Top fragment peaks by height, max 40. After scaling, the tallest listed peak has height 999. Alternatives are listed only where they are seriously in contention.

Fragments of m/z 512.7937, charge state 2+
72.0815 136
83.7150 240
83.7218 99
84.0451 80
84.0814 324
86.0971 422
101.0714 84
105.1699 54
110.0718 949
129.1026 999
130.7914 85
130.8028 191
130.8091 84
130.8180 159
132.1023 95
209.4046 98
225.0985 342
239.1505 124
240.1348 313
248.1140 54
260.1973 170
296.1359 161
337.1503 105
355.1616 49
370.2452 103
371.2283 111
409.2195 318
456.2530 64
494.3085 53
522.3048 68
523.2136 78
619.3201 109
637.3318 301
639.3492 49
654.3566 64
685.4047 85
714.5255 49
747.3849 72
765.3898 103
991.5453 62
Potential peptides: {"HSAILDQKL": "99%"}
Modified residues: none
Theoretical neutral mass: 1023.5713 Da
Error: +1.5 ppm
Intensity explained: 54%
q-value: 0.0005
Taxon: Homo sapiens
Order not shown by the fragments: H1-S2
Labelled peaks: 84.0451 is Imm-Q-NH3 | 84.0814 is Imm-K-NH3 | 86.0971 is Imm-L/I | 101.0714 is Imm-Q | 110.0718 is Imm-H | 132.1023 is y(1) | 225.0985 is b(2) | 260.1973 is y(2) | 296.1359 is b(3) | 370.2452 is y(3)-H2O | 371.2283 is y(3)-NH3 | 409.2195 is b(4) | 494.3085 is a(5) | 522.3048 is b(5) | 619.3201 is b(6)-H2O | 637.3318 is b(6) | 747.3849 is b(7)-H2O | 765.3898 is b(7)

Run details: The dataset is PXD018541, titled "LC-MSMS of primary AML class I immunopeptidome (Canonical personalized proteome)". Sample: Homo sapiens. The peptides were measured without protease digestion. Analysis was carried out on Q Exactive HF.